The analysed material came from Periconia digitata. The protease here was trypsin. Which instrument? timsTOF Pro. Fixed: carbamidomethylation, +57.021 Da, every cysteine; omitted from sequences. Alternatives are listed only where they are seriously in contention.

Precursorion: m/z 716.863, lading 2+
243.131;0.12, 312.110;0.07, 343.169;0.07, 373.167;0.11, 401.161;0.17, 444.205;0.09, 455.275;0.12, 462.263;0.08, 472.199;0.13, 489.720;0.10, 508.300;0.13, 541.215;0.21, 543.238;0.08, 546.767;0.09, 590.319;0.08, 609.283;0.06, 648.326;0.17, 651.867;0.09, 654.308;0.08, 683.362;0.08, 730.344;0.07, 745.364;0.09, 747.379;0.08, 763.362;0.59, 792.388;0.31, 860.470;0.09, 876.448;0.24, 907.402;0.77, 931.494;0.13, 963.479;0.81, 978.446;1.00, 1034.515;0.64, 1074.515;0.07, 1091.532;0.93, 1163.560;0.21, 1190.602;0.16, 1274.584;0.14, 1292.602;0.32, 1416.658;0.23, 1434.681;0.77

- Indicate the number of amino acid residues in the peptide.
  The peptide is 13 residues long.

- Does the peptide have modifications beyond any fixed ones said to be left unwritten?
  No reportable modification.

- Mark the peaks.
  462.263 y4, 590.319 y5 +Q, 792.388 y7 +DS, 907.402 y8 +D, 978.446 y9 +A, 489.720 y9(2+), 1091.532 y10 +L, 1190.602 y11 +V, 243.131 b2 +EL, 455.275 b4 +VL, 1074.515 y10-NH3, 508.300 b5-H2O

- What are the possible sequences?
  1) ELVLADDSQTSVR | 0.99
Another precursor seems to contribute: AAEEASIDCELVK, charge 2, m/z 717.84; its peaks: 401.161 b4, 472.199 b5, 763.362 y6, 876.448 y7, 963.479 y8, 1034.515 y9